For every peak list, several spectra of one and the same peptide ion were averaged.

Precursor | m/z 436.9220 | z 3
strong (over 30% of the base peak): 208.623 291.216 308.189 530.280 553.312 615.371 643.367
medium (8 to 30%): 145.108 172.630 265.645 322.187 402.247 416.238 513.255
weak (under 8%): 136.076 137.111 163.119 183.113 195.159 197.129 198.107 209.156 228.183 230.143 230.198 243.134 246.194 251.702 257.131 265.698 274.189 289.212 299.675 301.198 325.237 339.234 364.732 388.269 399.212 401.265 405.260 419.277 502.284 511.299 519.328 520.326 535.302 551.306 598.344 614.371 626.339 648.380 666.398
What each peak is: 291.216 = y1 +K(itraq4) | 553.312 = y3 +DF | 666.398 = y4 +I | 416.238 = b2 +(itraq4)-RD | 208.623 = b2++ | 530.280 = b3 +N | 265.645 = b3++ | 643.367 = b4 +L | 322.187 = b4++ | 274.189 = y1-NH3 | 535.302 = y3-H2O | 648.380 = y4-H2O | 399.212 = b2-NH3 | 513.255 = b3-NH3 | 257.131 = b3-NH3++ | 626.339 = b4-NH3 | 502.284 = a3 | 615.371 = a4 | 145.108 = tag ion
Peptide candidates:
* (itraq4)-RDNLIDFK(itraq4), 0.99
Calculated monoisotopic mass: 1307.7441 Da | Explained intensity: 68% | Backbone bonds with an ion: 5 of 7

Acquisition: The sample comes from Plasmodium falciparum. Fragmented using HCD.